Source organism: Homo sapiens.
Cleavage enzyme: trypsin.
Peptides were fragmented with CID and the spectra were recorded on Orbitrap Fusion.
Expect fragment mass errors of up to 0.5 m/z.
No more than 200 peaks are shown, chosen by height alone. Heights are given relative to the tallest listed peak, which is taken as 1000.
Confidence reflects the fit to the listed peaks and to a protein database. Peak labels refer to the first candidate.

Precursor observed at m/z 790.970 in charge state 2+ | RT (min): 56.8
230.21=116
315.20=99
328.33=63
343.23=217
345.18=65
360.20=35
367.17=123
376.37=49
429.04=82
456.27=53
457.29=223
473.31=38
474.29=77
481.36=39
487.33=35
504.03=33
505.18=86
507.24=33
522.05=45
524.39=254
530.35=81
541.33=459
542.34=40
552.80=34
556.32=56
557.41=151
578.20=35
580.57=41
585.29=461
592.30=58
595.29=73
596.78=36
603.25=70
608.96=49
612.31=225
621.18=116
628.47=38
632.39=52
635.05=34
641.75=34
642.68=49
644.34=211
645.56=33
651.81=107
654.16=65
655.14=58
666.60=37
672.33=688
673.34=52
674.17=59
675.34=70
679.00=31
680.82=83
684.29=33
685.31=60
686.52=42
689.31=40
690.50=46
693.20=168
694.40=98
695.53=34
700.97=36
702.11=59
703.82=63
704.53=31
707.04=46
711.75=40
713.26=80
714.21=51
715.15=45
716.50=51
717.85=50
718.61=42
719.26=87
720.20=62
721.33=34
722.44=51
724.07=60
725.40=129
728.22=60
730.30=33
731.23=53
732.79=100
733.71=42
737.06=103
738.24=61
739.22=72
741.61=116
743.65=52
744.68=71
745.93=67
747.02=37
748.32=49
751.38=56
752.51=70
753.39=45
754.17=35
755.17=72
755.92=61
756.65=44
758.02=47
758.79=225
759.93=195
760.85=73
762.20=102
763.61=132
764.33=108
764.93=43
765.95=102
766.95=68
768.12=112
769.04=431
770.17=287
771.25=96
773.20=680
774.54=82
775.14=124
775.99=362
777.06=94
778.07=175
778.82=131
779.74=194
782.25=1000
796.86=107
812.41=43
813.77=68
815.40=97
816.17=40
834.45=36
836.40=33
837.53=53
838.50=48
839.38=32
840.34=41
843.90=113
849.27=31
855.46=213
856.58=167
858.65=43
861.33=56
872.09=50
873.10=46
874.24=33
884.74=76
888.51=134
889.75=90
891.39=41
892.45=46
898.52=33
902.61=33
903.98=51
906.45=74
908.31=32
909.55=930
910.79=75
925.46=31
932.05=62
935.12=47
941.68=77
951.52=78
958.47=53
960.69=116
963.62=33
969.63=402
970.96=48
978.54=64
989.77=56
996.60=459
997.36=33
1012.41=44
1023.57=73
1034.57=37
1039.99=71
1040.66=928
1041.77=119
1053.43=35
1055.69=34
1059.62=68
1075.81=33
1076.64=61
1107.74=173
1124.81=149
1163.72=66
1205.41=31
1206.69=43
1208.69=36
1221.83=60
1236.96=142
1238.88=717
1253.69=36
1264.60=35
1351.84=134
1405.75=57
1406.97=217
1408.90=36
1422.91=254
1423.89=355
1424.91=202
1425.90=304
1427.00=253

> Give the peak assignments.
mz,ion
345.18,y2+
541.33,y4+
612.31,y5+
725.40,y6+
812.41,y7+
909.55,y8+
996.60,y9+
1124.81,y10+
1238.88,y11+
343.23,b1+
457.29,b2+
585.29,b3+
672.33,b4+
969.63,b7+
1040.66,b8+
1406.97,b11+
524.39,y4-NH3+
978.54,y9-H2O+
751.38,b5-H2O+
951.52,b7-H2O+
1023.57,b8-NH3+
315.20,a1+
557.41,a3+
644.34,a4+
782.25,parent-H2O++
542.34,y4+ isotope
673.34,b4+ isotope
1041.77,b8+ isotope

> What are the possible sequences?
[+229.1629]-LNQSPSLAPVK[+42.0106]R
Confidence: almost certain, 99%

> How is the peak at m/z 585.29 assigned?
What appears at m/z 585.29 is b3+, namely the first 3 residues (LNQ), charge 1+.